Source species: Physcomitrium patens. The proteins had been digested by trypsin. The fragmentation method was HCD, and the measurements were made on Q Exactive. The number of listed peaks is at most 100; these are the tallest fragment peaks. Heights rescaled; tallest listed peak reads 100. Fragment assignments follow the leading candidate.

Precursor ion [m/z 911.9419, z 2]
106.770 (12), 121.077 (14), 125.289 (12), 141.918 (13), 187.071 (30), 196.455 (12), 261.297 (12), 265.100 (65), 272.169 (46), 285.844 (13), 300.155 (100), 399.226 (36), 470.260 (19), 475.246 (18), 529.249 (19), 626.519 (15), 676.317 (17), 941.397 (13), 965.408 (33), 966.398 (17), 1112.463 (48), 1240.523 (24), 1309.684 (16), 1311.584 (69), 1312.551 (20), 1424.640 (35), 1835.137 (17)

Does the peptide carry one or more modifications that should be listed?
No, there is none to report.

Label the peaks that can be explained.
y3 +WNR: 475.246
y5 +NS: 676.317
y8 +SSD: 965.408
y9 +F: 1112.463
y10 +Q: 1240.523
y11 +A: 1311.584
y12 +I: 1424.640
b2 +GE: 187.071
b3 +L: 300.155
b4 +V: 399.226

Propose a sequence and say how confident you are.
GELVIAQFSSDNSWNR
Chance of being right: 99%
Lower-ranked matches: nothing close

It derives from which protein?
Ribonuclease (LOC112289602, A9TJW2), residues 788 to 803.

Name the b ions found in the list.
b2, b3 and b4.

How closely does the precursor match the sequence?
The theoretical value, m/z 911.9396, yields a relative error of +2.6 ppm.